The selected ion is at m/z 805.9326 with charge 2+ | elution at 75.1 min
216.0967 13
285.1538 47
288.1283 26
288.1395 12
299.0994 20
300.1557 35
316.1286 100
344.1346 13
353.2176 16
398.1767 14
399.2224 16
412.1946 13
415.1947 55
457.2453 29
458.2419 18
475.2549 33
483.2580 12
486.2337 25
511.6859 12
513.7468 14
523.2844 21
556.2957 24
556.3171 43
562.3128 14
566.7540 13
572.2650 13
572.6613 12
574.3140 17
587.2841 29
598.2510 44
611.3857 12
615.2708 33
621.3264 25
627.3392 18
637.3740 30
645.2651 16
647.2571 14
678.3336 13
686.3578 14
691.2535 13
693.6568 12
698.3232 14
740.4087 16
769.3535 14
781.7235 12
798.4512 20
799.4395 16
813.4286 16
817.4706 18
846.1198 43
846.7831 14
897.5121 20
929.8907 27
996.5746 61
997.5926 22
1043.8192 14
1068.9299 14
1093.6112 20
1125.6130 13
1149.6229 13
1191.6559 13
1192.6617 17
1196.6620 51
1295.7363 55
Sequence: WEVAEVVLEVFYK
Probability: 0.99
Alternative assignments: none in contention
Modified residues: none
Share of listed intensity explained: 43%
Cleavages seen: 8 of 12
Protein match: Nuclear pore complex protein Nup205 (NUP205, Q92621)
Organism: Homo sapiens
Fragment annotation: 288.14 = a2, 300.16 = int. EVA, 316.13 = b2, 399.22 = int. VAEV, 415.19 = b3, 457.25 = y3, 458.24 = a4, 486.23 = b4, 556.32 = y4, 587.28 = a5, 615.27 = b5, 798.45 = y6, 813.43 = b7, 897.51 = y7, 996.57 = y8, 1125.61 = y9, 1196.66 = y10, 1295.74 = y11

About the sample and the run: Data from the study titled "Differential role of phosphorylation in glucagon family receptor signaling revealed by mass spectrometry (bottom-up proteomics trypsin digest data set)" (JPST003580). The material is from Homo sapiens. Sample conditions: strain: FreeStyle 293-F; material: cells; treatment: biotinylated GCGR agonist; dose: 1 µM; time: 10 min. enzyme=trypsin.